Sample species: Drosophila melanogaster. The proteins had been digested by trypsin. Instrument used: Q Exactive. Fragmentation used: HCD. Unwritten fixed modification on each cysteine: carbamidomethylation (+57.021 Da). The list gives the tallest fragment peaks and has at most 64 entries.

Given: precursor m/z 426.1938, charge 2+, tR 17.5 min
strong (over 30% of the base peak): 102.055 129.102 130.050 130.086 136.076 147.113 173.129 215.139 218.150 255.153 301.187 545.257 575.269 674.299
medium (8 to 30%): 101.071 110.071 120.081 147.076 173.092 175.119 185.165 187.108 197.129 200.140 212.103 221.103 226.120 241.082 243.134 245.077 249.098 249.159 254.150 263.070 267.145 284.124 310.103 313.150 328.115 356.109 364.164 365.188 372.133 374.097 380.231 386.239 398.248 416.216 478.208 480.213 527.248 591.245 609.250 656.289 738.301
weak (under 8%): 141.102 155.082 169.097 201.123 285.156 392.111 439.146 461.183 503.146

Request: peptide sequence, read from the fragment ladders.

The precursor at m/z 426.1938 with charge 2+ has a neutral mass of 850.373 Da.

y ions, from the C-terminus, starting at water plus a proton (19.018):
y1 147.113: +128.095 = K
y2 218.150: +71.037 = A
y3 365.188: +147.038 = M(+15.99)
y4 480.213: +115.025 = D
y5 609.250: +129.037 = E
y6 738.301: +129.051 = E
From the last y ion to the intact peptide (MH+): 113.08 = L/I

Peptide match LEEDM[+15.9949]AK; calc. mass 850.374 Da. These steps cannot tell L from I.

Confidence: 99%
Fragment annotation: 102.06 = imm. E, 129.10 = y1-H2O, 130.09 = y1-NH3, 147.11 = y1, 200.14 = y2-H2O, 201.12 = y2-NH3, 215.14 = a2, 218.15 = y2, 243.13 = b2, 301.19 = y3-CH4SO, 365.19 = y3, 392.11 = internal-EDM[+15.9949], 416.22 = y4-CH4SO, 480.21 = y4, 545.26 = y5-CH4SO, 591.25 = y5-H2O, 609.25 = y5, 674.30 = y6-CH4SO, 738.30 = y6